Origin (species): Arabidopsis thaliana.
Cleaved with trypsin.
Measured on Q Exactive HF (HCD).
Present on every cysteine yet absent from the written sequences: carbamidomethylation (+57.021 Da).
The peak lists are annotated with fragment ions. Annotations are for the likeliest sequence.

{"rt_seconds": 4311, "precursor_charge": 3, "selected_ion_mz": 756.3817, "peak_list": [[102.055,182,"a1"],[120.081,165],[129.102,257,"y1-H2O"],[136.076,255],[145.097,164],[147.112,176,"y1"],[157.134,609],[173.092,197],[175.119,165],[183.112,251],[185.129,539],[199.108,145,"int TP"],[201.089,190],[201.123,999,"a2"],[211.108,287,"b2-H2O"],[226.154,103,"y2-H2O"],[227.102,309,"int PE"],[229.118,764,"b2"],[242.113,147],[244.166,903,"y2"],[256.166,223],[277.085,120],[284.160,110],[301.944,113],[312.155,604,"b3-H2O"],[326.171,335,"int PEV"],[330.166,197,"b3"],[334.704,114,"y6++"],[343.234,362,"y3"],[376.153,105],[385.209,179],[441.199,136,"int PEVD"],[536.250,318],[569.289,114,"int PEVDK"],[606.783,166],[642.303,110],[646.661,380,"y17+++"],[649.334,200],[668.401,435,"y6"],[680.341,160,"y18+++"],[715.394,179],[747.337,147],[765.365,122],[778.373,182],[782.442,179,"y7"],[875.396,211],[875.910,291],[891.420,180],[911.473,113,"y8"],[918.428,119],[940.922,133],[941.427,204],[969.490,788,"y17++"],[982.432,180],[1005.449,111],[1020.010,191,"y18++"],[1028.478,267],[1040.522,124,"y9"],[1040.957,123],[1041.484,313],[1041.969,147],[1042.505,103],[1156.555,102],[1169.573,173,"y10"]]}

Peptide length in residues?
20 residues.

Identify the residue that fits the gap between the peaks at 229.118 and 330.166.
Subtraction gives 101.048, which matches the residue mass of threonine (T) (101.048).

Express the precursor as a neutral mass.
2266.123 Da, from (m/z − 1.00728) × 3.

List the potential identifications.
1. EVTPEVDKTVEEENPLDVPK, 0.99